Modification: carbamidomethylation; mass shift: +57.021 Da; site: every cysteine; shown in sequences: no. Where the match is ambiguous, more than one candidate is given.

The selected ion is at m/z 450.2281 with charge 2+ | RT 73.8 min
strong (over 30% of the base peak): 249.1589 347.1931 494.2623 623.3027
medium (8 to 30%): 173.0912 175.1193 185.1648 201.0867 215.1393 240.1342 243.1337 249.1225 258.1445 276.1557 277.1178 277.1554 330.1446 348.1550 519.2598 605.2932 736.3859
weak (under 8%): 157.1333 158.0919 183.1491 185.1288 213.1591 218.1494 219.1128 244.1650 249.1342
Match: no reliable match

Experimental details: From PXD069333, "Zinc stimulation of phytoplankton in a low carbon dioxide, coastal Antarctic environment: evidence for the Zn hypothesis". Recorded for this sample: organism: marine phytoplankton community (marine metagenome); material: seawater particulate biomass on GFF filter; setting: coastal Antarctic surface ocean, shipboard incubation. Digest: trypsin. For these measurements the instrument was Orbitrap Fusion.